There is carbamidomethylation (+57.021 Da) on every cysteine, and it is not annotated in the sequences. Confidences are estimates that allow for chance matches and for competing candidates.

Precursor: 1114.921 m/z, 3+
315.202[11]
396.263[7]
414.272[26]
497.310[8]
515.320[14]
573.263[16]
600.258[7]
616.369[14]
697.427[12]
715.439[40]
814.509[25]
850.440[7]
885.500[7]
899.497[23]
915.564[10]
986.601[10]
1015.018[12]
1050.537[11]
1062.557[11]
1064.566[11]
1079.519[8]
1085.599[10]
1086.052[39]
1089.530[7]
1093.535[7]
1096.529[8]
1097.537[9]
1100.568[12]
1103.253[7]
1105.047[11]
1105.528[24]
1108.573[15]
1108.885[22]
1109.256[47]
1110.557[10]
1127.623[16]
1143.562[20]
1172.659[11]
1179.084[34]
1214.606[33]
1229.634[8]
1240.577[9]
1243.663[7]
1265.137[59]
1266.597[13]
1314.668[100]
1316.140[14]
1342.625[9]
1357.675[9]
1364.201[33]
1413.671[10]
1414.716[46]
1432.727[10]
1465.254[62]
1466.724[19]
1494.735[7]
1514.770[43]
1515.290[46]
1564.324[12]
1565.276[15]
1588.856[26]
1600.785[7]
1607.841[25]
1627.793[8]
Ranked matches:
1. KSVVTTVVTAADAAGRFPSQNDLEAVQGNIQR: 99%
Modifications: none
Calculated monoisotopic mass: 3341.7328 Da
Explained intensity: 67%
Observed mass: 3341.741 Da
Peaks accounted for:
mz,ion
315.202,b3
396.263,b4-18
414.272,b4
497.310,b5-18
515.320,b5
616.369,b6
697.427,b7-18
715.439,b7
814.509,b8
885.500,y8
915.564,b9
986.601,b10
1015.018,y18^2+
1050.537,y19^2+
1086.052,y20^2+
1108.573,b22^2+
1109.256,parent-17^3+
1127.623,y10
1143.562,y21^2+
1172.659,b12
1179.084,y22^2+
1214.606,y23^2+
1229.634,b24^2+
1265.137,b25^2+
1314.668,b26^2+
1364.201,y26^2+
1414.716,y27^2+
1465.254,y28^2+
1466.724,y13-18
1514.770,y29^2+
1564.324,y30^2+
1607.841,y31^2+

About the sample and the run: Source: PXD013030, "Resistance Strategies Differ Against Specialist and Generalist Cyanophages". Recorded for this sample: organism: Synechococcus; treatment: cyanophage infection. Protease: trypsin. Mass spectrometer: Q Exactive. Fragmentation method: HCD.